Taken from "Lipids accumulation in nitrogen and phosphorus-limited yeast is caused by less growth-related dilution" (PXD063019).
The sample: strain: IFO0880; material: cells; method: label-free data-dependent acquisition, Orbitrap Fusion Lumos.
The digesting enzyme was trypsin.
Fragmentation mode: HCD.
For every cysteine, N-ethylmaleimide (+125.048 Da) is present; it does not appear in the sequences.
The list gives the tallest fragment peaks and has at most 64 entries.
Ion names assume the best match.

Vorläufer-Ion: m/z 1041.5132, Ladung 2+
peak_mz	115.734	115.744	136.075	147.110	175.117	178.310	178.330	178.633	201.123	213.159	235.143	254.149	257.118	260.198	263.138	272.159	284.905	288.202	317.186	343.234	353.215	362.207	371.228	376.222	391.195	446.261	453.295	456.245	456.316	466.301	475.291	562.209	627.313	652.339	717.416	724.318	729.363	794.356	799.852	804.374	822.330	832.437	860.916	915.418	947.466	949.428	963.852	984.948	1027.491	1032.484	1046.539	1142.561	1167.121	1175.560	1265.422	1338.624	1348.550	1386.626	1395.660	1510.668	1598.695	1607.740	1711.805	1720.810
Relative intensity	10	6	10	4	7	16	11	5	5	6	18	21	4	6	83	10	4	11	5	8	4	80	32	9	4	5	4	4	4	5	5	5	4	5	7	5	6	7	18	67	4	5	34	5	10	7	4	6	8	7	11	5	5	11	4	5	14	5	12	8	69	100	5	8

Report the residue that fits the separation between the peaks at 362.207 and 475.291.
A gap of 113.084 fits leucine or isoleucine (L/I), residue mass 113.084.

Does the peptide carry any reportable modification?
No, none.

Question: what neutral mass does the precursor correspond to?
2081.012 Da, the result of (m/z minus 1.00728) times 2.

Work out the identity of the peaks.
immonium Y 136.075; y1 147.110; int SL 201.123; int VL 213.159; a2 235.143; int ASL-H2O 254.149; y2 260.198; b2 263.138; int ASL 272.159; b3 362.207; int YVL 376.222; y4 446.261; b4 475.291; int PDGYE 562.209; y7 717.416; y15^2 804.374; y8 832.437; y16^2 860.916; y9 947.466; y10 1046.539; y11 1175.560; y12 1338.624; y13 1395.660; y14 1510.668; y15 1607.740; y16 1720.810

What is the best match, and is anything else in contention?
VYVLPDGYEVDDASLADIK
Probability: 99%

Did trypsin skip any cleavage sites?
No.

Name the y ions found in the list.
y1, y2, y4, y7, y8, y9, y10, y11, y12, y13, y14, y15 and y16.

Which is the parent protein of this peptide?
Spindle pole body protein (AAT19DRAFT_14361, A0A2T0ABF9, Rhodotorula toruloides), residues 288 to 306; the same sequence is also encoded elsewhere (other genes: 3).